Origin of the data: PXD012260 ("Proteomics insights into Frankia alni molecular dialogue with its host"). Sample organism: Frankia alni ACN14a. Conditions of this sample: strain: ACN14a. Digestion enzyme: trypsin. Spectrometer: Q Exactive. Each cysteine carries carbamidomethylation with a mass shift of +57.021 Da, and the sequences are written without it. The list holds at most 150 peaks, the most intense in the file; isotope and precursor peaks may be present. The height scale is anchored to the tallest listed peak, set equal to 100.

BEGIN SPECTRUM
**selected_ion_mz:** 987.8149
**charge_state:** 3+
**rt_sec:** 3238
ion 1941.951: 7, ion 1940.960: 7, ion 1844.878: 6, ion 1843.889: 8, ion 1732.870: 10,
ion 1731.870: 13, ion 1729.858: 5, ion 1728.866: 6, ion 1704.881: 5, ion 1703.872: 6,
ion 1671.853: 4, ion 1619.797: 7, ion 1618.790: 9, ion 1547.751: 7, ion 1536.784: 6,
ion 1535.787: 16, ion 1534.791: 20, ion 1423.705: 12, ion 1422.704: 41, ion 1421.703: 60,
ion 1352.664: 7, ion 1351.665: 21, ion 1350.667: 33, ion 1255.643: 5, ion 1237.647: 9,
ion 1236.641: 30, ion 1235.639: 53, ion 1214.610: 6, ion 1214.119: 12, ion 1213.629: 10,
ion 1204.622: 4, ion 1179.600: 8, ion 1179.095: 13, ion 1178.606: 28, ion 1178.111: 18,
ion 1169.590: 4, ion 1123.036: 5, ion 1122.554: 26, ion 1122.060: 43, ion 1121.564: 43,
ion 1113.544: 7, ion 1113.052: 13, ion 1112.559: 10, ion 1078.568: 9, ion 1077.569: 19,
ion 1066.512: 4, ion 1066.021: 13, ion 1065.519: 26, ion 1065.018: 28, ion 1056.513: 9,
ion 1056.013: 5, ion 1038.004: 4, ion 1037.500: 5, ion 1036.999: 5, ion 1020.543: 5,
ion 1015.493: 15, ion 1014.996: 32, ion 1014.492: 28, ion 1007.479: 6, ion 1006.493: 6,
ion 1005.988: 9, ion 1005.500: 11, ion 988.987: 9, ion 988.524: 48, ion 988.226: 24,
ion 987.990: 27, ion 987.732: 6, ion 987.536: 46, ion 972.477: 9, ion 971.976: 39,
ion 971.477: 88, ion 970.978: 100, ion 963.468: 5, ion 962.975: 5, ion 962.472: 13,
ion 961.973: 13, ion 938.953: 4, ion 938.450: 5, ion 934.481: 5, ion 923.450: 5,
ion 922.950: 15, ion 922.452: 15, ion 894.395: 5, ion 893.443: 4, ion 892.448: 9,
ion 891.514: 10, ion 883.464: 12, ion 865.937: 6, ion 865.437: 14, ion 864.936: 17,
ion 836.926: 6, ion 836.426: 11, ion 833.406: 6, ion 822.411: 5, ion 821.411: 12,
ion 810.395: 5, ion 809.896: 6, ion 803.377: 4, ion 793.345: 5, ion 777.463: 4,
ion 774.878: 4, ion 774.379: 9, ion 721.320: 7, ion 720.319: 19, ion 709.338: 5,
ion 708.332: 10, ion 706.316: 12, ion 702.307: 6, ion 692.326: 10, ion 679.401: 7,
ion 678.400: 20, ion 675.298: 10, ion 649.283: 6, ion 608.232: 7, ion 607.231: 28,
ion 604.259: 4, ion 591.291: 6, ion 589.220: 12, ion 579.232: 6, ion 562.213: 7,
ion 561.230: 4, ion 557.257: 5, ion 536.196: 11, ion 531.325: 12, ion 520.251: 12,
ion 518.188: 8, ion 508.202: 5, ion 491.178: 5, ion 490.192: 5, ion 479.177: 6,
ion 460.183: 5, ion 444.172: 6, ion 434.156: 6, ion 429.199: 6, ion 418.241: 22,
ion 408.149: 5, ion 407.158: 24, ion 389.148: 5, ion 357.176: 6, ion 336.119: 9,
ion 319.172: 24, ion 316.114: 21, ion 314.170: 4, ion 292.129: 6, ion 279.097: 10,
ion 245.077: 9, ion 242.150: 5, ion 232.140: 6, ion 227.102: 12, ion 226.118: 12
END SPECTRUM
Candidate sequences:
#1 AGYDEAILTSPN[Deamidated]GHIADGTGENVFIVSGR, 0.99
Modified residues: deamidation on N12
Elemental formula: C128H197N35O46
Calculated monoisotopic mass: 2960.4152 Da
Share of listed intensity explained: 74%
Backbone bonds with an ion: 24 of 28
Protein: Branched-chain-amino-acid aminotransferase (ilvE, Q0RDJ5)
Location: 167-195
Species: Frankia alni
Peak assignments: y19^2+ at 970.98, y19^2+ M+1 at 971.48, y14 at 1421.70, y12 at 1235.64, y22^2+ M+1 at 1122.06, y22^2+ at 1121.56, y14 M+1 at 1422.70, y19^2+ M+2 at 971.98, y13 at 1350.67, y20^2+ M+1 at 1015.00, y12 M+1 at 1236.64, y20^2+ at 1014.49, y21^2+ at 1065.02, b6 at 607.23, y23^2+ M+1 at 1178.61, y21^2+ M+1 at 1065.52, y22^2+ M+2 at 1122.55, b4 at 407.16, y3 at 319.17, y4 at 418.24, y13 M+1 at 1351.67, int. DEA at 316.11, y6 at 678.40, y15 at 1534.79, b7 at 720.32, y10 at 1077.57, y23^2+ at 1178.11, y17^2+ at 864.94, y15 M+1 at 1535.79, y20^2+ M+2 at 1015.49, y18^2+ M+1 at 922.95, y18^2+ at 922.45, y17^2+ M+1 at 865.44, y19-H2O^2+ at 961.97, y19-H2O^2+ M+1 at 962.47, y21^2+ M+2 at 1066.02, y22-H2O^2+ M+1 at 1113.05, y5 at 531.33, b6-H2O at 589.22, y14 M+2 at 1423.71, int. PN[Deamidated]GHI at 520.25, b5 at 536.20, y20-H2O^2+ at 1005.50, y16^2+ at 836.43, a7 at 692.33, y8 at 891.51, int. YD at 279.10, y22-H2O^2+ at 1112.56, y24^2+ at 1213.63, y20-NH3^2+ at 1005.99, y10 M+1 at 1078.57, y19^2+ M+3 at 972.48, int. GYD at 336.12, int. DE at 245.08, y12 M+2 at 1237.65, y21-NH3^2+ at 1056.51, b5-H2O at 518.19, y18 at 1843.89, y19 at 1940.96, y13 M+2 at 1352.66, b6 M+1 at 608.23, y6 M+1 at 679.40, b7 M+1 at 721.32, y19 M+1 at 1941.95, y22-H2O^2+ M+2 at 1113.54, int. DEAI at 429.20, b7-H2O at 702.31, y16^2+ M+1 at 836.93, int. IADG at 357.18, y20-NH3^2+ M+1 at 1006.49, y17 at 1728.87, int. YDEA at 479.18, y17^2+ M+2 at 865.94, y2 at 232.14, y18 M+1 at 1844.88, int. PN[Deamidated]GHIA at 591.29, y15 M+2 at 1536.78, b8 at 833.41, b3 at 292.13, y21-H2O^2+ at 1056.01, y19-H2O^2+ M+2 at 962.98, y18^2+ M+2 at 923.45, b4-H2O at 389.15, y17 M+1 at 1729.86, a5 at 508.20, y9 at 1020.54, y16 at 1671.85, int. EAI at 314.17, y24-H2O^2+ at 1204.62, y23-NH3^2+ at 1169.59, y7 at 777.46